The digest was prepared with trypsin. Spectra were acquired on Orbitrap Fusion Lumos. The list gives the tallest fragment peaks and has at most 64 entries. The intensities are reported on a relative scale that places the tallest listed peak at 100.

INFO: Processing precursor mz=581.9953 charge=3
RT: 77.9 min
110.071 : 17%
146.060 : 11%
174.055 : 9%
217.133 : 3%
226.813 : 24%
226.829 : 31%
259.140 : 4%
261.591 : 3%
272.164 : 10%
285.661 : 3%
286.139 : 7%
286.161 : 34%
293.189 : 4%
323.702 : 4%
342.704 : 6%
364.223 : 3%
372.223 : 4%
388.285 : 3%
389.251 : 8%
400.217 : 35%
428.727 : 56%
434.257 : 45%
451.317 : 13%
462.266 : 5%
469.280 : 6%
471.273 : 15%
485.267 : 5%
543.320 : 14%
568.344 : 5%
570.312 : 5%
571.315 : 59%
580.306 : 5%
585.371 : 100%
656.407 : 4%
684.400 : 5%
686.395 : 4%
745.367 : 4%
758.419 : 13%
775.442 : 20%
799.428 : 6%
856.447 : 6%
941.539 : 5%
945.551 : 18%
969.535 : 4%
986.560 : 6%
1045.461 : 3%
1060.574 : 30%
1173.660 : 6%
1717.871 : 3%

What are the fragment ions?
389.251  y3 +LTR
585.371  y5 +PV
293.189  y5++
775.442  y6 +W[Trp->Kynurenin]
945.551  y8 +GL
1060.574  y9 +D
1173.660  y10 +I
434.257  b1 +[TMTpro]-E
571.315  b2 +H
286.161  b2++
684.400  b3 +I
342.704  b3++
799.428  b4 +D
400.217  b4++
856.447  b5 +G
428.727  b5++
969.535  b6 +L
485.267  b6++
580.306  b7++ +W[Trp->Kynurenin]
259.140  y2-NH3
372.223  y3-NH3
568.344  y5-NH3
758.419  y6-NH3
543.320  a2
656.407  a3
941.539  a6
286.139  int. IDG
110.071  Imm-H

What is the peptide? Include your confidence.
- [TMTpro]-EHIDGLW[Trp->Kynurenin]PVLTR (prob. 90%)

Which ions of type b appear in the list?
b1, b2, b3, b4, b5, b6 and b7.